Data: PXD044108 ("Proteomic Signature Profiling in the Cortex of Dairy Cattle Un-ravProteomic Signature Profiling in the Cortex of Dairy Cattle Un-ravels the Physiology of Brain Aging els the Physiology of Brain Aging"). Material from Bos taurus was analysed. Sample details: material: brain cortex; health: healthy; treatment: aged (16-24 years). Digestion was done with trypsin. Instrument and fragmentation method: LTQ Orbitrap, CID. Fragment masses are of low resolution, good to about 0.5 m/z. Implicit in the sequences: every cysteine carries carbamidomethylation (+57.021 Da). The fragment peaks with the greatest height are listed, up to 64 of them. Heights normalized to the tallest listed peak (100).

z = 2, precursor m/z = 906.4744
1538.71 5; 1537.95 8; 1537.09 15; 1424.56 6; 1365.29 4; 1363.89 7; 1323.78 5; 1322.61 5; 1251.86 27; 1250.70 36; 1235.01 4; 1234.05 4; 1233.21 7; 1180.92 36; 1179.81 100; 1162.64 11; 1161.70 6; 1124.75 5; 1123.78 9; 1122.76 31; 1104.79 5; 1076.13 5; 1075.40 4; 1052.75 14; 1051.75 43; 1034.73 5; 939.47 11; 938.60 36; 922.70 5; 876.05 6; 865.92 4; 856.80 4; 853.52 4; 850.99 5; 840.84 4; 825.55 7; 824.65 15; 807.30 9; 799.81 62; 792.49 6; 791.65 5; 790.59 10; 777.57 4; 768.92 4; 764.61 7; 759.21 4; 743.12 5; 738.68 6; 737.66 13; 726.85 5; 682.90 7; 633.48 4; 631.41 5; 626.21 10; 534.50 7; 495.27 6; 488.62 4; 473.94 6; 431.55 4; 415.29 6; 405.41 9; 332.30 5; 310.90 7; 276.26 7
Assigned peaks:
276.26: y2
405.41: y3
534.50: a5
626.21: y12²⁺
633.48: b6
737.66: y6
738.68: y6 13C
790.59: y15-H2O²⁺
799.81: y15²⁺
824.65: y7
825.55: y7 13C
938.60: y8
939.47: y8 13C
1034.73: y9-NH3
1051.75: y9
1052.75: y9 13C
1122.76: y10
1123.78: y10 13C
1161.70: y11-H2O
1179.81: y11
1180.92: y11 13C
1250.70: y12
1251.86: y12 13C
1363.89: y13
1537.09: b15
1537.95: b15 13C
Suggested sequence: VDFSLAGALNSGFKETR
Est. probability: 99%
Formula: C80H126N22O26; Monoisotopic mass: 1810.9214 Da; Error: +7.1 ppm; Share of listed intensity explained: 73%; Cleavages seen: 11 of 16; Protein's organism: Bos taurus; Observed mass: 1810.934 Da